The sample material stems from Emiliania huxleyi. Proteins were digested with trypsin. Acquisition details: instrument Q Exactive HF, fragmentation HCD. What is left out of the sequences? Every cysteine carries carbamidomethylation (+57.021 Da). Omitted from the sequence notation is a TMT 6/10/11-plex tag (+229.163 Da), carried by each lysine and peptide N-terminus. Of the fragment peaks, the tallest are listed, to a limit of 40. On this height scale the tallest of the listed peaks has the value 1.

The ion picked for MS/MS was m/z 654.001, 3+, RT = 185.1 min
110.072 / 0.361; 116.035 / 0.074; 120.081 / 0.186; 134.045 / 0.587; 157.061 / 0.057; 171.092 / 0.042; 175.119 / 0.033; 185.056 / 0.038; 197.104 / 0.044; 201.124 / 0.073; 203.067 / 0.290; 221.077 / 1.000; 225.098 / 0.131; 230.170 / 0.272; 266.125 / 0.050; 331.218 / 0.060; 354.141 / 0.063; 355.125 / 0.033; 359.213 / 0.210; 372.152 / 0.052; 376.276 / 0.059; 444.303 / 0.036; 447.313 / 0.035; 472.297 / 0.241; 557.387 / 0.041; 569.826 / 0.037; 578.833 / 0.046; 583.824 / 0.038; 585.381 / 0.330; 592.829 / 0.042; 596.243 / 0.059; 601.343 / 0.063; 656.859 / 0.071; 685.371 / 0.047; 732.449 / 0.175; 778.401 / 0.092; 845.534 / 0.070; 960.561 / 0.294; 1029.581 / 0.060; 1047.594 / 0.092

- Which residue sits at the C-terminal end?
  Aspartate (D).

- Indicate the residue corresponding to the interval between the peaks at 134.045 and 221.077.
  The two peaks differ by 87.032; this matches serine (S), residue mass 87.032.

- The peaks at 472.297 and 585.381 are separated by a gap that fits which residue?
  Between the peaks lies a gap of 113.084, matching leucine or isoleucine (L/I), for which the residue mass is 113.084.

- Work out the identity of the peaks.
  - y1, 134.045
- y2, 221.077
- b1, 359.213
- b2, 472.297
- b3, 585.381
- b4, 732.449
- b5, 845.534
- b6, 960.561
- b7, 1047.594
- b8²⁺, 592.829
- b9²⁺, 656.859
- b10²⁺, 685.371
- b12²⁺, 778.401
- y1-H2O, 116.035
- y2-H2O, 203.067
- b7-H2O, 1029.581
- b8-H2O²⁺, 583.824
- a1, 331.218
- a2, 444.303
- a3, 557.387
- int. SH-CO, 197.104
- int. IS, 201.124
- int. SH, 225.098
- int. HQ, 266.125
- int. QGAD, 372.152
- Imm-H, 110.072
- Imm-F, 120.081
- tag ion, 230.170

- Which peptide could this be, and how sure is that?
  ELLFLDSHQGADAISD
Match confidence: very high

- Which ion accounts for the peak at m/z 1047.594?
  The peak at m/z 1047.594 is the ion b7, which here means the first 7 residues (ELLFLDS), charge 1+.

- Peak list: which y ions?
  y1 and y2.

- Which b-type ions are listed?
  b1, b2, b3, b4, b5, b6, b7, b8, b9, b10 and b12.